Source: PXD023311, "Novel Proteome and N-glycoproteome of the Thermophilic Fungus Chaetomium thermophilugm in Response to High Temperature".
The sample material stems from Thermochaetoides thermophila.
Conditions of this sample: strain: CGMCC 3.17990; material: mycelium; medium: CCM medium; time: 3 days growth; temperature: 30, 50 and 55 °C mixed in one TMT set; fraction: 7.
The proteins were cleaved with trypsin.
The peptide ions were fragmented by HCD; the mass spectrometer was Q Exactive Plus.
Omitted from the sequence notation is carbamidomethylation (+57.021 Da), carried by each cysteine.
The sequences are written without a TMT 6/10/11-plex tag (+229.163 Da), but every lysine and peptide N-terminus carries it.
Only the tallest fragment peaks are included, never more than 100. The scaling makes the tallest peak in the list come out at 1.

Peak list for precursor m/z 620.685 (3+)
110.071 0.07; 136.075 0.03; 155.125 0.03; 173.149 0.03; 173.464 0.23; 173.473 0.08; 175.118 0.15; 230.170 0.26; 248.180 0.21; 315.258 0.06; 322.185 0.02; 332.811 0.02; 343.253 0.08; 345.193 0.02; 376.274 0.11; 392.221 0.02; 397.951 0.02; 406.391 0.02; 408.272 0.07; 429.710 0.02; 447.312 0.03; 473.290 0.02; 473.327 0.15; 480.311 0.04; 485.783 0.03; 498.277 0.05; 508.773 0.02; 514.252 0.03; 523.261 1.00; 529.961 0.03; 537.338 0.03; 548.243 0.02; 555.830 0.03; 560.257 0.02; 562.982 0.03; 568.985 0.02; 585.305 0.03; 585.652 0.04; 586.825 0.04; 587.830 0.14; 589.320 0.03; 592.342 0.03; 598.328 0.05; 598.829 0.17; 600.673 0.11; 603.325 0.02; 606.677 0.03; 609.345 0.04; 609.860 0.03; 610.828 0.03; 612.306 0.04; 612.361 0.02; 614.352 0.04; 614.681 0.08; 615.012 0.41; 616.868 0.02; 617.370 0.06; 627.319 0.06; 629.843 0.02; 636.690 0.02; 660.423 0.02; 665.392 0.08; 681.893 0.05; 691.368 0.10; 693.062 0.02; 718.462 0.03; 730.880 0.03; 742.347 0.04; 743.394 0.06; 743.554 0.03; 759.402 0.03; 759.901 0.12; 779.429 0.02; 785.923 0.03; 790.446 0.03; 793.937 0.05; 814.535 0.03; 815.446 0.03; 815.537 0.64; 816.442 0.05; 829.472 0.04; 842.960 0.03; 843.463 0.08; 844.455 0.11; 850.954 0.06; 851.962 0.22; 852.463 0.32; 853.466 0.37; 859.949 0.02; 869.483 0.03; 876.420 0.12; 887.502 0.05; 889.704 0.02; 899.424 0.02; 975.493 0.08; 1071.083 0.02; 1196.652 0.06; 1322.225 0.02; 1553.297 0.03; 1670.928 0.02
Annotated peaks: 110.071 immonium H, 175.118 y1, 230.170 cleaved tag, 315.258 a1, 343.253 b1, 408.272 b3^2+, 473.290 b4-NH3^2+, 498.277 y4, 514.252 y8-H2O^2+, 523.261 y8^2+, 548.243 int(FRDE), 614.681 p-H2O^3+, 615.012 p-NH3^3+, 617.370 b6^2+, 627.319 y5, 681.893 b7^2+, 742.347 y6, 759.402 y10^2+, 793.937 b9^2+, 815.537 b3, 843.463 b10^2+
Best hit: IKDFRDEHSVR
Certainty: firm
Alternatives: nothing close
Formula: C76[13C]8H136N22[15N]2O23; Calculated monoisotopic mass: 1859.0419 Da; Matched intensity: 42%; Bonds covered: 7 of 10; From protein: Large ribosomal subunit protein mL50 (CTHT_0044990, G0S991)